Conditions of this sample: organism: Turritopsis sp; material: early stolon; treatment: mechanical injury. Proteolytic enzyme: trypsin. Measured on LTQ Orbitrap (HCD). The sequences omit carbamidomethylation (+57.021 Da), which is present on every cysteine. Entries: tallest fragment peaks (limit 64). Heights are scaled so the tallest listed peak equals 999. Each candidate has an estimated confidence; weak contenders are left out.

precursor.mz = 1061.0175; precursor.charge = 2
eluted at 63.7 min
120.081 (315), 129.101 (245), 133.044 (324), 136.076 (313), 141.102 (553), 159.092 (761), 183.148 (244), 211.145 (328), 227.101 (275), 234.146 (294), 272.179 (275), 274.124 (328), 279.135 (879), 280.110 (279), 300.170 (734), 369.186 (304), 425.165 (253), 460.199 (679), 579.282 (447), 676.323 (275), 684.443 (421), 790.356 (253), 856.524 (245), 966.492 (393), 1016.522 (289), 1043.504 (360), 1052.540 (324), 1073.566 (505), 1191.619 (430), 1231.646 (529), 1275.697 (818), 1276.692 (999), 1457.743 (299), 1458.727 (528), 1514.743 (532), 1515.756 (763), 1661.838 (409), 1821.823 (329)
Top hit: IWCFGPEGTGPNLMIDVSK (highly likely)
Share of listed intensity explained: 42% | Measured neutral mass: 2120.020 Da
Marked peaks: immonium F at 120.081, y1-H2O at 129.101, immonium C(cam) at 133.044, immonium W at 159.092, y2 at 234.146, a2 at 272.179, b2 at 300.170, b3 at 460.199, y10 at 1073.566, y12 at 1231.646, y14 at 1457.743, y15 at 1514.743, y15 isotope at 1515.756, y16 at 1661.838, y17 at 1821.823